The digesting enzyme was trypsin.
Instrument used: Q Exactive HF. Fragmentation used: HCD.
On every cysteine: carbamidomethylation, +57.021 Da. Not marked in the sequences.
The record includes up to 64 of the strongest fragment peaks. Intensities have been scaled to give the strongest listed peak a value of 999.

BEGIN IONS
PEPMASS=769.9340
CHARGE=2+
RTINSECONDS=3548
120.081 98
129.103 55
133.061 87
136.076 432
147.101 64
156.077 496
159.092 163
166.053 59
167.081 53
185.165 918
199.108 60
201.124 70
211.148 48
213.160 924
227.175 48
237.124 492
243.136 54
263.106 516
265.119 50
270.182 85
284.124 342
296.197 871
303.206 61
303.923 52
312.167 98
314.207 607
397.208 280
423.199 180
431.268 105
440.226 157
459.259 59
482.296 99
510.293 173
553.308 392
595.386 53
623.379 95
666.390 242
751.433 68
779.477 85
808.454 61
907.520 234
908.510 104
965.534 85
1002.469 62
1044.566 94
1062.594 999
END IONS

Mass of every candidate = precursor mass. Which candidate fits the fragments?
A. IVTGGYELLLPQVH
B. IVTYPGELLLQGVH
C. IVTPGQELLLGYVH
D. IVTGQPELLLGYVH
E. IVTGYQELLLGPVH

B
The b and y ion matches total 3 for A, 11 for B, 3 for C, 3 for D and 3 for E.

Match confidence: 0.99
Matched peaks:
136.076  imm(Y)
156.077  y1
185.165  a2
201.124  int. VT
213.160  b2
227.175  int. LL
237.124  int. TY-CO
243.136  int. EL
265.119  int. TY
284.124  int. PGE
296.197  b3-H2O
312.167  y3
314.207  b3
397.208  int. PGEL
423.199  y4-NH3
440.226  y4
459.259  b4-H2O
510.293  int. PGELL
553.308  y5
623.379  int. PGELLL
666.390  y6
779.477  y7
908.510  y8
965.534  y9
1062.594  y10